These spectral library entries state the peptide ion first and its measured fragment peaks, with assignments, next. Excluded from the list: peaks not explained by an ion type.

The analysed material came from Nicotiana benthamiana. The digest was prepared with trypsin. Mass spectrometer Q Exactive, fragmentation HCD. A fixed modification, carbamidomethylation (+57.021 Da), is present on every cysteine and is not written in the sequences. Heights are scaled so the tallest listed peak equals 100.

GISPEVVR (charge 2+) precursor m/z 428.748
m/z = 158.09 abundance = 10 id = y1-NH3
m/z = 171.11 abundance = 42 id = b2
m/z = 175.12 abundance = 46 id = y1
m/z = 258.14 abundance = 10 id = b3
m/z = 274.19 abundance = 9 id = y2
m/z = 300.18 abundance = 71 id = y5++
m/z = 314.13 abundance = 8 id = int. SPE
m/z = 326.17 abundance = 7 id = int. PEV
m/z = 334.69 abundance = 8 id = y6-H2O++
m/z = 343.69 abundance = 11 id = y6++
m/z = 373.25 abundance = 22 id = y3
m/z = 502.30 abundance = 37 id = y4
m/z = 599.35 abundance = 74 id = y5
m/z = 686.38 abundance = 100 id = y6
How sure: 0.99

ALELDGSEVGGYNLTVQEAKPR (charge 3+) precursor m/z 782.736
m/z = 157.13 abundance = 92 id = a2
m/z = 175.12 abundance = 10 id = y1
m/z = 185.13 abundance = 100 id = b2
m/z = 197.13 abundance = 11 id = int. LT-H2O
m/z = 215.14 abundance = 19 id = int. LT
m/z = 225.12 abundance = 10 id = int. LE-H2O
m/z = 243.13 abundance = 17 id = int. LE
m/z = 272.17 abundance = 47 id = y2
m/z = 314.17 abundance = 58 id = b3
m/z = 389.13 abundance = 10 id = int. DGSE
m/z = 400.26 abundance = 13 id = y3
m/z = 427.25 abundance = 8 id = b4
m/z = 471.30 abundance = 19 id = y4
m/z = 600.35 abundance = 16 id = y5
m/z = 688.37 abundance = 14 id = y12++
m/z = 716.88 abundance = 60 id = y13++
m/z = 728.41 abundance = 40 id = y6
m/z = 766.41 abundance = 41 id = y14++
m/z = 827.47 abundance = 31 id = y7
m/z = 830.93 abundance = 24 id = y15++
m/z = 874.45 abundance = 16 id = y16++
m/z = 894.45 abundance = 8 id = y17-NH3++
m/z = 902.96 abundance = 51 id = y17++
m/z = 928.52 abundance = 59 id = y8
m/z = 951.47 abundance = 9 id = y18-H2O++
m/z = 960.47 abundance = 64 id = y18++
m/z = 1017.02 abundance = 36 id = y19++
m/z = 1041.61 abundance = 24 id = y9
m/z = 1072.53 abundance = 8 id = y20-H2O++
m/z = 1081.54 abundance = 19 id = y20++
m/z = 1155.65 abundance = 37 id = y10
m/z = 1318.71 abundance = 12 id = y11
m/z = 1375.73 abundance = 19 id = y12
m/z = 1432.75 abundance = 69 id = y13
m/z = 1531.82 abundance = 14 id = y14
How sure: 0.99

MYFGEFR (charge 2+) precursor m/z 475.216
m/z = 158.09 abundance = 4 id = y1-NH3
m/z = 175.12 abundance = 11 id = y1
m/z = 205.10 abundance = 2 id = int. FG
m/z = 267.12 abundance = 75 id = a2
m/z = 283.14 abundance = 6 id = int. YF-CO
m/z = 295.11 abundance = 9 id = b2
m/z = 305.16 abundance = 7 id = y2-NH3
m/z = 311.14 abundance = 2 id = int. YF
m/z = 322.19 abundance = 26 id = y2
m/z = 334.14 abundance = 4 id = int. FGE
m/z = 451.22 abundance = 2 id = y3
m/z = 481.21 abundance = 1 id = int. FGEF
m/z = 491.23 abundance = 2 id = y4-NH3
m/z = 508.25 abundance = 33 id = y4
m/z = 637.31 abundance = 1 id = y5-H2O
m/z = 638.29 abundance = 6 id = y5-NH3
m/z = 655.32 abundance = 100 id = y5
m/z = 801.35 abundance = 1 id = y6-NH3
m/z = 818.38 abundance = 40 id = y6
How sure: 0.99